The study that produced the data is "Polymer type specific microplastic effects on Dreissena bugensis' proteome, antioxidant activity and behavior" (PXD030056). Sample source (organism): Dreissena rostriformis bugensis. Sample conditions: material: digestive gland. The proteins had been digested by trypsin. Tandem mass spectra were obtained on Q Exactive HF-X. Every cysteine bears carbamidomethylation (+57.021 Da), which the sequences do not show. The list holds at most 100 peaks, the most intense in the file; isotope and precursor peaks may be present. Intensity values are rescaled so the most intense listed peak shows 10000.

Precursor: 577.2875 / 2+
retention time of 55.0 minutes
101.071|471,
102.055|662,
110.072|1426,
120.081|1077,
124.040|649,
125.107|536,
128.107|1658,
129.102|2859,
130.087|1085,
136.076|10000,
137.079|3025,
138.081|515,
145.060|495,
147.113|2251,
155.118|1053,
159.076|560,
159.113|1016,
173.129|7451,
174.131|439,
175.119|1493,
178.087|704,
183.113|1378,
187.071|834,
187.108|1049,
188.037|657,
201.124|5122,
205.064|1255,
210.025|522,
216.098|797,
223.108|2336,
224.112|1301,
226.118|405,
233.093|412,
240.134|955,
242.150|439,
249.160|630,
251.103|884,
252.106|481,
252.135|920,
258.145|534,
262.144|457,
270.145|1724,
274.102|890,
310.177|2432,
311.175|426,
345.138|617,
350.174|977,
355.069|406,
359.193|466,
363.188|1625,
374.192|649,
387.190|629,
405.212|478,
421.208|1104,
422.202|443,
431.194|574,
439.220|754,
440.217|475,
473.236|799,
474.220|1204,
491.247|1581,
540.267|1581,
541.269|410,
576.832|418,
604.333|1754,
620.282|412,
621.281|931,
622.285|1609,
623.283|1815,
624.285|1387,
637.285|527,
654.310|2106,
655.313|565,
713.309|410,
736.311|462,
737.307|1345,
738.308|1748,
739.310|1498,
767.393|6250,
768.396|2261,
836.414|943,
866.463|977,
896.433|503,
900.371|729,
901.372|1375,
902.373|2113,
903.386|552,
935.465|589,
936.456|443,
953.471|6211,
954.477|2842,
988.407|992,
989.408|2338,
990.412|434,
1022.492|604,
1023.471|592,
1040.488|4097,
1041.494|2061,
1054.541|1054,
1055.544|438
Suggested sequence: LSGELNTEYK (very high, 99%)
Formula: C50H80N12O19
Error: -5.0 ppm
Intensity explained: 46%
Cleavages seen: 9 of 9
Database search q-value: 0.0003
Peak annotations: imm Y = 136.076, a(2) = 173.129, y(6) = 767.393, b(2) = 201.124, y(9) = 1040.488, y(1)-H2O = 129.102, y(2) = 310.177, y(6) 13C = 768.396, y(1) = 147.113, y(5) = 654.310, y(9) 13C = 1041.494, y(4) = 540.267, b(2)-H2O = 183.113, y(3)-H2O = 421.208, y(1)-NH3 = 130.087, b(3)-H2O = 240.134, SGE internal = 274.102, GE internal = 187.071, NT internal = 216.098, y(3) = 439.220, imm E = 102.055, b(4) = 387.190, NTE internal = 345.138, y(9)-NH3 = 1023.471, y(5) 13C = 655.313, GE-CO internal = 159.076, b(3) = 258.145, y(5)-NH3 = 637.285, y(7) = 896.433, SG internal = 145.060, a(4) = 359.193, a(2) 13C = 174.131, y(4) 13C = 541.269
Probably mixed in: VTSVYIQTDK (2+), giving y(3) = 363.188, y(4) = 491.247, y(5) = 604.333, y(7) = 866.463, y(9) = 1054.541